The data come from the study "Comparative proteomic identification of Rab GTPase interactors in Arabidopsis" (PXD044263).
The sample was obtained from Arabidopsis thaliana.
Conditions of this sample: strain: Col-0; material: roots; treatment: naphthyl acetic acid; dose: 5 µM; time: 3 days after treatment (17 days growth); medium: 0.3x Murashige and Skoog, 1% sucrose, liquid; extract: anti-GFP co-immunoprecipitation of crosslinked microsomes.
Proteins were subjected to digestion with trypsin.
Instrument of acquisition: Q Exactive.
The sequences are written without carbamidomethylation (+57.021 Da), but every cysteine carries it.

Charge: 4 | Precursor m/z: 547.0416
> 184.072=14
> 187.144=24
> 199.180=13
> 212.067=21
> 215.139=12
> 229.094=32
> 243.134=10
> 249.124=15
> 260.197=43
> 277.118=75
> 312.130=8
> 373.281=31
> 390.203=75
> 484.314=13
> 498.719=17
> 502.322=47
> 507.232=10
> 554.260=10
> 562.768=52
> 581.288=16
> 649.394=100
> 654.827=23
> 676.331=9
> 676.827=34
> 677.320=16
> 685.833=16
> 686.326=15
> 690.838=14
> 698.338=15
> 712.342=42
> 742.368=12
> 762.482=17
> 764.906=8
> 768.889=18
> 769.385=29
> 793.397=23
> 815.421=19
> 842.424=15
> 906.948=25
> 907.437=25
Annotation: 187.144 -> y3^2+ | 212.067 -> b2-NH3 | 215.139 -> TL internal | 229.094 -> b2 | 243.134 -> EL internal | 249.124 -> FE-CO internal | 260.197 -> y2 | 277.118 -> FE internal | 312.130 -> b3-H2O | 373.281 -> y3 | 390.203 -> LFE internal | 484.314 -> y4-H2O | 502.322 -> y4 | 554.260 -> b10-NH3^2+ | 562.768 -> b10^2+ | 649.394 -> y5 | 676.827 -> b12^2+ | 712.342 -> b13^2+ | 762.482 -> y6 | 764.906 -> y13^2+ | 768.889 -> b14^2+ | 769.385 -> b14^2+ isotope | 815.421 -> y14^2+ | 842.424 -> b15^2+ | 906.948 -> b16^2+
ID: NNTLITTAEKVEALFELIK + a calcium ion in place of two protons (+37.947 Da) (site open)
Conf.: good
Neutral mass: 2184.137 Da